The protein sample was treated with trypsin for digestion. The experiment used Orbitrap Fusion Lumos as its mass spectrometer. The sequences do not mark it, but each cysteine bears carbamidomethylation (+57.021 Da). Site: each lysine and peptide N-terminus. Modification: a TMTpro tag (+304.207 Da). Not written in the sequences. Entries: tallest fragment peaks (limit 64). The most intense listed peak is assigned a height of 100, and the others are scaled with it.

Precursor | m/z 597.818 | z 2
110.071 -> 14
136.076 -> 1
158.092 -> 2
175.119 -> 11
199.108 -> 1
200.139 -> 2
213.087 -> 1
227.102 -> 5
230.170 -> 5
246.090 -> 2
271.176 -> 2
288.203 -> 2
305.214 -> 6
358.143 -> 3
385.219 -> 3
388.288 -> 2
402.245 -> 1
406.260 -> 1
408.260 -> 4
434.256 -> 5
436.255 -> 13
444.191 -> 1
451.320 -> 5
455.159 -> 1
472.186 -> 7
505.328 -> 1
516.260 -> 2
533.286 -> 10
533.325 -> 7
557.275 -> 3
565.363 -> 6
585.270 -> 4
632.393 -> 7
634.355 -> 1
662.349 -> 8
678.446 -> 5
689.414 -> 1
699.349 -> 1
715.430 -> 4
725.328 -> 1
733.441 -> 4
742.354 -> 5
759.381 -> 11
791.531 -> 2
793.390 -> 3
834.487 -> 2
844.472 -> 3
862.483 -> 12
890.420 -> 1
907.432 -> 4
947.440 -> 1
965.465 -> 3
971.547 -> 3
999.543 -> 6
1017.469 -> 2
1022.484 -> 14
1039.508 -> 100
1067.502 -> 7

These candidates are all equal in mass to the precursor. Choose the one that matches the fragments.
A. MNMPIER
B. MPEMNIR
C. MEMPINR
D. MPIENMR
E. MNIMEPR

Answer: B (MPEMNIR).

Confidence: firm
Peak identities: 175.119: y1, 288.203: y2, 402.245: y3, 533.286: y4, 759.381: y6, 436.255: b1, 662.349: b3, 793.390: b4, 907.432: b5, 158.092: y1-NH3, 271.176: y2-NH3, 385.219: y3-NH3, 516.260: y4-NH3, 742.354: y6-NH3, 408.260: a1, 634.355: a3, 358.143: int. PEM, 472.186: int. PEMN, 585.270: int. PEMNI, 305.214: tag ion
Probably co-isolated: EVVTEHLINK (3+, m/z 597.36): 451.320: y1, 533.325: b2, 565.363: y2, 632.393: b3, 678.446: y3, 733.441: b4, 791.531: y4, 862.483: b5, 999.543: b6